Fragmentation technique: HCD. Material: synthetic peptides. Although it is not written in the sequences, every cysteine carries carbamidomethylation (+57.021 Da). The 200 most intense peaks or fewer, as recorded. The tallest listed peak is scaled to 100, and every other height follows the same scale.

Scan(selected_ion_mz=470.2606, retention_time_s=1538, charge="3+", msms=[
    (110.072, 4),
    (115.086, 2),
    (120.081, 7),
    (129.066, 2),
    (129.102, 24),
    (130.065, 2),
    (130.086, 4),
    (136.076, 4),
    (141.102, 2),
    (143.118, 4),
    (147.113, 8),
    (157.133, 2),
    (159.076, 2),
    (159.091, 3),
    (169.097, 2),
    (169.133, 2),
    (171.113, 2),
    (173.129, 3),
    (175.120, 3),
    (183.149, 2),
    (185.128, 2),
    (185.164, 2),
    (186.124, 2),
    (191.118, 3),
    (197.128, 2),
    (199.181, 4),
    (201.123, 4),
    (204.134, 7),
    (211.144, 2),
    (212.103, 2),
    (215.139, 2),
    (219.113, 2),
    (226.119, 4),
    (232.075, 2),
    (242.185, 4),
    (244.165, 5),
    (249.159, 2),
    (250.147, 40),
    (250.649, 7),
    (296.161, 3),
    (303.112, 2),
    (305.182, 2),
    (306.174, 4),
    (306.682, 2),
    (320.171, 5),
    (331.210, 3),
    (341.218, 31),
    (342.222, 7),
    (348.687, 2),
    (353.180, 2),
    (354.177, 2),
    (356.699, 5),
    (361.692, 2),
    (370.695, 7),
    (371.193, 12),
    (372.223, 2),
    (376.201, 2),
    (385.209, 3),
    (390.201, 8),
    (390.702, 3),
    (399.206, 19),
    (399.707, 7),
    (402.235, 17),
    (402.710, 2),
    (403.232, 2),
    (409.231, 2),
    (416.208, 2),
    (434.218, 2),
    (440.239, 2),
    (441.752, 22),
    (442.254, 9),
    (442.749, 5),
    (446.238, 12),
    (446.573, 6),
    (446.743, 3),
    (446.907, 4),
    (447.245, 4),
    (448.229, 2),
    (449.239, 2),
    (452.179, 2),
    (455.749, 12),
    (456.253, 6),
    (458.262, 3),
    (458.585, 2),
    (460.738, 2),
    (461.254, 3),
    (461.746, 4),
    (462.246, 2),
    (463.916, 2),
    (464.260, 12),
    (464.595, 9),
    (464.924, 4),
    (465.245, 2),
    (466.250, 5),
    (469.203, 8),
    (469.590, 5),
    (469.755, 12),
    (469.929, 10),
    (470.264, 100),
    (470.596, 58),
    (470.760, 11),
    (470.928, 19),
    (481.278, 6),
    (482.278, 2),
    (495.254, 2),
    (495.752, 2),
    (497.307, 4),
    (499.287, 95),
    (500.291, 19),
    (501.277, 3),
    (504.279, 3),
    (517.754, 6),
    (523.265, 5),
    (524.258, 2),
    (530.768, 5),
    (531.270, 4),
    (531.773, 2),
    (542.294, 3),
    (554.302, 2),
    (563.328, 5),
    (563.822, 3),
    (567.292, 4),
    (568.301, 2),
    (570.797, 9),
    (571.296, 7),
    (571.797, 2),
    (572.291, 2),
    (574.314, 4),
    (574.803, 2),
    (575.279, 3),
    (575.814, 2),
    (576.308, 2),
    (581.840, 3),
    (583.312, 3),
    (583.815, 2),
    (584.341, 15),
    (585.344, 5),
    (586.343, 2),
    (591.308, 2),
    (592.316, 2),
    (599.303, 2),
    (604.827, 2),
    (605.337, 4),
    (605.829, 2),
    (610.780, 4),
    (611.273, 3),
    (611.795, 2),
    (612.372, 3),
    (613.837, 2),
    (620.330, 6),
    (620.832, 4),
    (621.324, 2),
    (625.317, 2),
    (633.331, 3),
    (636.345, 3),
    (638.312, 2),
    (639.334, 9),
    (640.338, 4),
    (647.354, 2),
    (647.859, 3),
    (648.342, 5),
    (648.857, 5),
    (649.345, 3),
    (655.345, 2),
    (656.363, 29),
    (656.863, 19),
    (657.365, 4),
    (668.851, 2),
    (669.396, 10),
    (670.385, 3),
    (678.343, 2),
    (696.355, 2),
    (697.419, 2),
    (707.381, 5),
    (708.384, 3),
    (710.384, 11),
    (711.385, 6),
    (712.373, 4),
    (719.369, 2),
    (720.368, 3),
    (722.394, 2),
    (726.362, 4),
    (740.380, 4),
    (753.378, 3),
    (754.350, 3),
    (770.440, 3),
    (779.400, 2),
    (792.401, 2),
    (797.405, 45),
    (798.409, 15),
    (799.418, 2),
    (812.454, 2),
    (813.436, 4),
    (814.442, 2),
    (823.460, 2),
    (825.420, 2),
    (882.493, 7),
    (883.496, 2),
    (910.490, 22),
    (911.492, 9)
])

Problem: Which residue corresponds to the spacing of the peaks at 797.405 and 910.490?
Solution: The spacing comes out at 113.085. That corresponds to leucine or isoleucine (L/I), residue mass 113.084.

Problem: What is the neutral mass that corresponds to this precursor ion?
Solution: The neutral mass is 1407.760 Da, from (m/z − 1.00728) × 3.

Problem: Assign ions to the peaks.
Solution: 147.113 is y(1) +K, 204.134 is y(2) +G, 305.182 is y(3) +T, 402.235 is y(4) +P, 499.287 is y(5) +P, 250.147 is y(5)^2+, 612.372 is y(6) +L, 669.396 is y(7) +G, 770.440 is y(8) +T, 563.328 is y(12)^2+, 656.363 is y(13)^2+ +W, 440.239 is b(3) +PWR, 639.334 is b(6) +AGA, 320.171 is b(6)^2+, 740.380 is b(7) +T, 370.695 is b(7)^2+, 797.405 is b(8) +G, 399.206 is b(8)^2+, 910.490 is b(9) +L, 455.749 is b(9)^2+, 504.279 is b(10)^2+ +P, 129.102 is y(1)-18, 130.086 is y(1)-17, 186.124 is y(2)-18, 385.209 is y(4)-17, 481.278 is y(5)-18, 823.460 is y(9)-18, 647.354 is y(13)-18^2+, 621.324 is b(6)-18, 361.692 is b(7)-18^2+, 779.400 is b(8)-18, 390.201 is b(8)-18^2+, 882.493 is a(9), 464.260 is prec-18^3+, 470.264 is prec^3+, 129.066 is int. AG, 143.118 is int. GL-28, 159.076 is int. TG, 171.113 is int. GL, 183.149 is int. LP-28, 211.144 is int. LP, 296.161 is int. PPT, 353.180 is int. PPTG, 159.091 is immonium W, 250.649 is y(5)^2+ 13C, 390.702 is b(8)-18^2+ 13C, 399.707 is b(8)^2+ 13C, 456.253 is b(9)^2+ 13C, 464.595 is prec-18^3+ 13C, 470.596 is prec^3+ 13C, 470.928 is prec^3+ 13C2, 482.278 is y(5)-18 13C, 500.291 is y(5) 13C, 640.338 is b(6) 13C, 656.863 is y(13)^2+ 13C, 657.365 is y(13)^2+ 13C2, 798.409 is b(8) 13C, 799.418 is b(8) 13C2, 883.496 is a(9) 13C, 911.492 is b(9) 13C

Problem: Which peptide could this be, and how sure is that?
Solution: {"PWRAGATGLPPTGK": 0.99}